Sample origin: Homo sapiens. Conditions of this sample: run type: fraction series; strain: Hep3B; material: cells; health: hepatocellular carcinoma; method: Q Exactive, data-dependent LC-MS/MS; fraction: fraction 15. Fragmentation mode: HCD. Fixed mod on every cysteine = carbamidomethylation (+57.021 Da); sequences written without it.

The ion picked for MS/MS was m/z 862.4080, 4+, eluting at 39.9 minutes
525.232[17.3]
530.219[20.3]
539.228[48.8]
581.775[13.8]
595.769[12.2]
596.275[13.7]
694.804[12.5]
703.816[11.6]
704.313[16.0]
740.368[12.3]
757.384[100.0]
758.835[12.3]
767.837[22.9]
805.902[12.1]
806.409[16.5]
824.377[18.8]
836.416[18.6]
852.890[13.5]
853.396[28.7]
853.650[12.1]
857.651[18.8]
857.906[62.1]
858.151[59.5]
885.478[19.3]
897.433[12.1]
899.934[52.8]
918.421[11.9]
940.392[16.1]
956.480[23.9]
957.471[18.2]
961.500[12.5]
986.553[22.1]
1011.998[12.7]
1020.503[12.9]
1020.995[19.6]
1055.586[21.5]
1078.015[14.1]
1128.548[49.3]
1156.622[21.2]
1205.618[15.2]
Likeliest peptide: EGSTHNWQHITDQIGMFCFTGLKPEQVER selected as M+1
Confidence in the match: 0.90
Modifications: only the fixed ones
Organism: Homo sapiens
Measured neutral mass: 3445.603 Da (M+1 peak)
Marked peaks:
530.219 → b9-H2O(2+)
539.228 → b9(2+)
595.769 → b10(2+)
596.275 → b10(2+) iso1
694.804 → b12-H2O(2+)
703.816 → b12(2+)
704.313 → b12(2+) iso1
757.384 → y6
758.835 → b13-H2O(2+)
767.837 → b13(2+)
805.902 → y13(2+)
806.409 → y13(2+) iso1
824.377 → b14(2+)
852.890 → b15(2+)
853.396 → b15(2+) iso1
857.651 → precursor-H2O(4+)
857.906 → precursor-NH3(4+)
858.151 → precursor-NH3(4+) iso1
885.478 → y7
899.934 → y15(2+)
918.421 → b16(2+)
940.392 → b8
956.480 → y16(2+)
1011.998 → y17-NH3(2+)
1020.503 → y17(2+)
1055.586 → y9
1078.015 → y18(2+)
1128.548 → y19(2+)
1156.622 → y10